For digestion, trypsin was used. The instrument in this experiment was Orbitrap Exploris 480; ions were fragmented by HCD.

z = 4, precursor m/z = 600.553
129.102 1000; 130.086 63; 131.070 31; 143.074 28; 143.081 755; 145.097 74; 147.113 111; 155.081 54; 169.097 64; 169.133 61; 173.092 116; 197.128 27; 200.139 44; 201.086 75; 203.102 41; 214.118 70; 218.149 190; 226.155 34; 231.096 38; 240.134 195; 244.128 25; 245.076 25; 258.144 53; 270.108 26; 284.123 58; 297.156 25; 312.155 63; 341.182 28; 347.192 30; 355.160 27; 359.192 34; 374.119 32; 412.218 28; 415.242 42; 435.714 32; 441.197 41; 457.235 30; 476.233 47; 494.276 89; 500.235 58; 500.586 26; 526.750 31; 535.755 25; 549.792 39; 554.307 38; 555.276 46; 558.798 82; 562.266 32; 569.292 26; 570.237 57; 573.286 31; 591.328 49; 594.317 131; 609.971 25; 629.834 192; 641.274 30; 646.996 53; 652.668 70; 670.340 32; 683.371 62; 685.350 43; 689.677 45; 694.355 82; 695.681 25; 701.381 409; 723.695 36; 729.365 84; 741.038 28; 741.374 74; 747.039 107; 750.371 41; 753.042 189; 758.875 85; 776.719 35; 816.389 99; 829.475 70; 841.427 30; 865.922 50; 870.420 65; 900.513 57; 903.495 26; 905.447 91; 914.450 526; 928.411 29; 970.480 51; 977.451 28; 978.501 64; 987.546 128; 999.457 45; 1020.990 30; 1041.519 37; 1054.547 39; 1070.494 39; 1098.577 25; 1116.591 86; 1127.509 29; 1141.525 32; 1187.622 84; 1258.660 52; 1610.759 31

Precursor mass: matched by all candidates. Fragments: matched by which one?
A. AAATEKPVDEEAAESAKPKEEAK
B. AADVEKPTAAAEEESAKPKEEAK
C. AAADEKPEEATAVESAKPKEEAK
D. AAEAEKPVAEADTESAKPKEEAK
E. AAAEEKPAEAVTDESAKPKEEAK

Answer: A (AAATEKPVDEEAAESAKPKEEAK). Matched b and y ions by option: 31 for A, 16 for B, 17 for C, 15 for D and 17 for E.

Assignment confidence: almost certain
Marked peaks: y1 147.11, y2 218.15, y3 347.19, y4 476.23, y6 701.38, y7 829.48, y7^2 415.24, y8 900.51, y9 987.55, y9^2 494.28, y10 1116.59, y10^2 558.80, y11 1187.62, y11^2 594.32, y12 1258.66, y12^2 629.83, y13^2 694.36, y14^2 758.88, y15^2 816.39, y16^2 865.92, y17^2 914.45, y17^3 609.97, y18^2 978.50, y18^3 652.67, y19^3 695.68, y20^3 729.37, y21^3 753.04, y22^3 776.72, b2 143.08, b3 214.12, b11 1141.53, y1-18 129.10, y1-17 130.09, y2-18 200.14, y6-18 683.37, y10-18 1098.58, y10-18^2 549.79, y13-18^2 685.35, y17-18^2 905.45, b4-18 297.16, b6-17 555.28, b11-18^2 562.27, internal AT-28 145.10, internal AT-18 155.08, internal PV-28 169.13, internal AT 173.09, internal PV 197.13, internal EA 201.09, internal TE-28 203.10, internal KP 226.16, internal TE 231.10, internal EK-18 240.13, internal AAT 244.13, internal DE 245.08, internal EK 258.14, internal PVD 312.16, internal TEK-18 341.18, internal TEK 359.19, internal DEE 374.12, internal PVDE 441.20, internal PVDEE 570.24, internal PVDEEA 641.27